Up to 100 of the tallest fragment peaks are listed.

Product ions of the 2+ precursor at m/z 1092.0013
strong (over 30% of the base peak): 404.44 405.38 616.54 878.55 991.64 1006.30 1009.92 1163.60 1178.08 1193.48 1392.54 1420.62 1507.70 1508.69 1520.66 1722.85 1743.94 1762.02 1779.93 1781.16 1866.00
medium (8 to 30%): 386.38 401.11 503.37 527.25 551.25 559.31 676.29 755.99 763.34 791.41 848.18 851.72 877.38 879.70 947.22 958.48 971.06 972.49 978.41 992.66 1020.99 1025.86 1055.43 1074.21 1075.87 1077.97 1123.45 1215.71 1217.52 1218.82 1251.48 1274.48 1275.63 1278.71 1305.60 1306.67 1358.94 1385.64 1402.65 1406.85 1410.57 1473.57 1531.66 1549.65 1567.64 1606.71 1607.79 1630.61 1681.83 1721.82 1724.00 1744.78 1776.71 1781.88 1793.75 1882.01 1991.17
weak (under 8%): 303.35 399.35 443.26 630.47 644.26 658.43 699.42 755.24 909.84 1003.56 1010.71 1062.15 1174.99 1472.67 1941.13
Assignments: 303.35 [y2]; 404.44 [y3]; 503.37 [y4]; 616.54 [y5]; 878.55 [y7]; 991.64 [y8]; 1163.60 [y10]; 1278.71 [y11]; 1392.54 [y12]; 1507.70 [y13]; 1606.71 [y14]; 1721.82 [y15]; 1006.30 [y18(2+)]; 676.29 [b7]; 791.41 [b8]; 1305.60 [b13]; 1420.62 [b14]; 1567.64 [b15]; 1779.93 [b17]; 386.38 [y3-H2O]; 559.31 [b6-H2O]; 658.43 [b7-H2O]; 1003.56 [b10-NH3]; 1402.65 [b14-H2O]; 1549.65 [b15-H2O]; 877.38 [a9]; 763.34 [y6 or a8]; 879.70 [y7+i]; 992.66 [y8+i]; 1306.67 [b13+i]; 1508.69 [y13+i]
Best candidate: TAAFADVDNDGDLDM(ox)LVTQR
Match probability: 0.99
Next best: none found
Formula: C90H143N25O36S; Monoisotopic mass: 2181.9848 Da; Precursor error: +1.5 ppm; Share of listed intensity explained: 47%; Bond coverage: 14 of 19; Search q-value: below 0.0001; Stretches of unproven order: T1-A2, A3-A5, G11-D12, Q19-R20

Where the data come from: The study covers Bathymodiolus thermophilus and Bathymodiolus azoricus. The sample: material: gill tissue. Proteins were subjected to digestion with trypsin. Expect fragment mass errors of up to 0.5 m/z.